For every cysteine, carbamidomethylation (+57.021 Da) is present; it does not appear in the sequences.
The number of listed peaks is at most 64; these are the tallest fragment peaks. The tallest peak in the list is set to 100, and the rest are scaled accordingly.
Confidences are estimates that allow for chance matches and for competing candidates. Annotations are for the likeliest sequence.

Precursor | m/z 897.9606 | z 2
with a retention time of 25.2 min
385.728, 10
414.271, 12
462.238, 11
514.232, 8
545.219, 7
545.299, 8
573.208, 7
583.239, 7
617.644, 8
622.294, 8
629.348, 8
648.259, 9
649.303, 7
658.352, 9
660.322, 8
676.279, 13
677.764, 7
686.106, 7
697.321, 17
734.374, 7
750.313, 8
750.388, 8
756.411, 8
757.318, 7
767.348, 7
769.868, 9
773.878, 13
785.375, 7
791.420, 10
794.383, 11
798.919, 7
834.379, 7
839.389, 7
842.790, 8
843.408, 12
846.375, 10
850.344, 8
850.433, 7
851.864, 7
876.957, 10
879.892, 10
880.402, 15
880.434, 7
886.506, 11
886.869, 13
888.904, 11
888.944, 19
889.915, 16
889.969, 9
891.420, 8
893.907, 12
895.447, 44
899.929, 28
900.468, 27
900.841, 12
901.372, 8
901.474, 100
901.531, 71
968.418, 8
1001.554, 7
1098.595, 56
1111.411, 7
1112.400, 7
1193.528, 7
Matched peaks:
622.294: b13-H2O++
697.321: b7
750.388: y14++
794.383: b8
888.944: parent-H2O++
891.420: b9
1001.554: y9
1098.595: y10
What it could be:
#1 ASHDSAKPPGSEPIVFR [0.90]
PTMs: none; Monoisotopic mass: 1793.9060 Da; Precursor error: +0.3 ppm; Cleavages seen: 4 of 16; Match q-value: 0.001; Order not shown by the fragments: A1-H3, D4-K7, G10-R17

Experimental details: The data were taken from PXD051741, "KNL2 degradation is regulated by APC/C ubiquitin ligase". Biological source: Arabidopsis thaliana. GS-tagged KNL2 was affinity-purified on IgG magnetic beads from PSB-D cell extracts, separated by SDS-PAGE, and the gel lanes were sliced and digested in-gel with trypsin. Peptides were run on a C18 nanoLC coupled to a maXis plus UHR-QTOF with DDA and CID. Experimental condition: extract: IgG bead affinity purification, in-gel tryptic digest. The proteins underwent trypsin digestion. Run on maXis.